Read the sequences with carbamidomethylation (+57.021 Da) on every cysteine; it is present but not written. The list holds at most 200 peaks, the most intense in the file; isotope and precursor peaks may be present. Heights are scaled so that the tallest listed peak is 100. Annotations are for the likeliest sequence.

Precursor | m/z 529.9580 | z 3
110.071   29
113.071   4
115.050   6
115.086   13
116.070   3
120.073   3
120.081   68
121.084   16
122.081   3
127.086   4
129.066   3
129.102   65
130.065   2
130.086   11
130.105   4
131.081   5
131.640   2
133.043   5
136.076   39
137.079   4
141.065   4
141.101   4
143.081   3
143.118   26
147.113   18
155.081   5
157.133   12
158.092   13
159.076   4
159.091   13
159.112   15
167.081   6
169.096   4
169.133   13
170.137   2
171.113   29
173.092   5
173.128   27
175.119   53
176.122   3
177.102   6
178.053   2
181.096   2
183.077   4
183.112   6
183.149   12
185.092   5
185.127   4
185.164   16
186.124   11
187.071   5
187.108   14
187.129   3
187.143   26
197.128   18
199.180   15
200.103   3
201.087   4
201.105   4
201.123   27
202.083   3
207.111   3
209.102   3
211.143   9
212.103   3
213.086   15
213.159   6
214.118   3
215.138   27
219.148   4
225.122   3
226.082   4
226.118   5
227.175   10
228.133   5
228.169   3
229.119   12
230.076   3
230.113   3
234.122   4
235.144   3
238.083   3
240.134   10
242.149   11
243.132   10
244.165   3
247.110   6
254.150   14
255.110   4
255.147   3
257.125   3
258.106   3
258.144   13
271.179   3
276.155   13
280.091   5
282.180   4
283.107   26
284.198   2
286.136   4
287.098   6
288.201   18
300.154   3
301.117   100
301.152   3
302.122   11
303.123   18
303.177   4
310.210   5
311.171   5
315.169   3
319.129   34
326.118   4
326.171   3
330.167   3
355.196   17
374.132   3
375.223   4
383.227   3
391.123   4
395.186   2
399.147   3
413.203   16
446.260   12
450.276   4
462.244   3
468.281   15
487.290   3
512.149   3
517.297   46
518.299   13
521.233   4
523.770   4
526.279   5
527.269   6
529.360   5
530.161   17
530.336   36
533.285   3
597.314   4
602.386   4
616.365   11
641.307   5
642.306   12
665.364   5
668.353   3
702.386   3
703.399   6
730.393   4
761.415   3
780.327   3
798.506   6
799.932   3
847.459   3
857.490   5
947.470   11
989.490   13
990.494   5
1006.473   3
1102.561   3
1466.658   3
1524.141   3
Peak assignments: 147.11 = y1 +K; 276.16 = y2 +E; 375.22 = y3 +V; 446.26 = y4 +A; 517.30 = y5 +A; 616.37 = y6 +V; 703.40 = y7 +S; 989.49 = y11; 1102.56 = y12 +I; 159.08 = b2 +GT; 129.10 = y1-H2O; 130.09 = y1-NH3; 258.14 = y2-H2O; 141.07 = b2-H2O; 254.15 = b3-H2O; 355.20 = b4-H2O; 468.28 = b5-H2O; 131.08 = a2; 244.17 = a3; 130.11 = y1-H2O M+1; 518.30 = y5 M+1; 990.49 = y11 M+1
Best candidate: GTITIIGGGDSVAAVEK [99%]
Modified residues: none; Chemical formula: C68H118N18O25; Backbone bonds with an ion: 10 of 16

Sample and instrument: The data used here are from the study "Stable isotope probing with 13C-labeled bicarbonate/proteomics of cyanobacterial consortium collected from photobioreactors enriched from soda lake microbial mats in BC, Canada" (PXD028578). Sample conditions: organism: cyanobacterial consortium (Candidatus Phormidium alkaliphilum with heterotrophic bacteria); material: cell pellet; treatment: 13C-bicarbonate (2% 13C); setting: stirred photobioreactor, 16:8 h light:dark. The sample was digested using trypsin. Which instrument and fragmentation? Q Exactive and HCD.